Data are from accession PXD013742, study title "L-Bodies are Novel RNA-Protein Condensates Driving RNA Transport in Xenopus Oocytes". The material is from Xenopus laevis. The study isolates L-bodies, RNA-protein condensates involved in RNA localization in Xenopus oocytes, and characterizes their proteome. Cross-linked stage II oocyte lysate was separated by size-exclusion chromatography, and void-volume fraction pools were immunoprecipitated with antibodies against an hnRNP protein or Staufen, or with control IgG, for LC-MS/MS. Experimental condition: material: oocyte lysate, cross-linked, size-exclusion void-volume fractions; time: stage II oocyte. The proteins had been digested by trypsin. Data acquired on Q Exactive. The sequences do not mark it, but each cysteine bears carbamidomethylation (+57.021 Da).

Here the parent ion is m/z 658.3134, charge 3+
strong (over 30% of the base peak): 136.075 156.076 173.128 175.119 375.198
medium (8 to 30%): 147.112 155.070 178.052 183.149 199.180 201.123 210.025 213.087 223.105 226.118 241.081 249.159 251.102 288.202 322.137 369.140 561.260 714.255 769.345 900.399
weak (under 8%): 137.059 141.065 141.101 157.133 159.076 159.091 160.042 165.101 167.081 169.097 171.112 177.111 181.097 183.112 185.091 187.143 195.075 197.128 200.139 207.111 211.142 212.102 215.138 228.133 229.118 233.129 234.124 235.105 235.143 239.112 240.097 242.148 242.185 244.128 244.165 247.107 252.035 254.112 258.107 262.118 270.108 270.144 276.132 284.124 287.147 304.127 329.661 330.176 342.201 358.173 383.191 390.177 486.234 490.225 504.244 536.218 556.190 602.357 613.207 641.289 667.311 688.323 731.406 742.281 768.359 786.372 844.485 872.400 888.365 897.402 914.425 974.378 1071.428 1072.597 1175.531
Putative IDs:
1. SLSYAYINFQQPADAER (confidence 99%)
Formula: C88H129N23O29 | Explained intensity: 42% | Backbone bonds with an ion: 9 of 16 | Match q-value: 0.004 | Observed mass: 1971.918 Da
Fragment annotation: 136.075 immonium Y | 173.128 a2 | 175.119 y1 | 183.112 b2-H2O | 201.123 b2 | 258.107 int(ADA) | 270.144 b3-H2O | 284.124 int(PAD) | 304.127 int(SYA-H2O) | 322.137 int(SYA) | 329.661 y6++ | 358.173 y3-NH3 | 375.198 y3 | 390.177 int(NFQ) | 490.225 y4 | 504.244 b5-H2O | 561.260 y5 | 641.289 y6-NH3 | 667.311 b6-H2O | 768.359 y7-H2O | 769.345 y7-NH3 | 786.372 y7 | 897.402 y8-NH3 | 914.425 y8 | 1175.531 y10